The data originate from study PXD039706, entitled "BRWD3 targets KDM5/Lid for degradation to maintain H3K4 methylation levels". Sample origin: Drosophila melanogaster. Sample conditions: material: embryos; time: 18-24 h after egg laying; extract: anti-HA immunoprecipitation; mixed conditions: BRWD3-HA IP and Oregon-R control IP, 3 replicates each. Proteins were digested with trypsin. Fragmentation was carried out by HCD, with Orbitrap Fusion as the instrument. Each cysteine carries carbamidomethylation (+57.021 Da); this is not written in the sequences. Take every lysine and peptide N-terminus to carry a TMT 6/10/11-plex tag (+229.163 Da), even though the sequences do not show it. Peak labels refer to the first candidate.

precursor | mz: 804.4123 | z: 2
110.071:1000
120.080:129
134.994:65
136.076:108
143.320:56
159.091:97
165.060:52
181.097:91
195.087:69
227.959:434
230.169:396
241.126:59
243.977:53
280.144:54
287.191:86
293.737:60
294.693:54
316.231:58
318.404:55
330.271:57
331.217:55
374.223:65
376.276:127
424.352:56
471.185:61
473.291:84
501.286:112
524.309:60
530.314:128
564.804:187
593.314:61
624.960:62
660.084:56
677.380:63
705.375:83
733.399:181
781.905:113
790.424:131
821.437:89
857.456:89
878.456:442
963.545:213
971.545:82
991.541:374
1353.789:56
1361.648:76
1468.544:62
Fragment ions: immonium H = 110.071, immonium F = 120.080, immonium W = 159.091, internal HG = 195.087, whole tag = 230.169, b1 = 287.191, b2 = 374.223, b3 = 473.291, b4 = 530.314, b10++ = 564.804, b11++ = 593.314, b5 = 677.380, b7 = 821.437, b8 = 878.456, a9 = 963.545, b9 = 991.541
Leading candidate: GSVGFGSGLHGWAF
Confidence: 99%
Alternatives: -
Formula: C73[13C]4H107N18[15N]O19 | Error: +0.3 ppm | Explained intensity: 56% | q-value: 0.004 | Source protein: Eukaryotic translation elongation factor 2 (eEF2, P13060) | Stretches of unproven order: G6-S7, W12-F14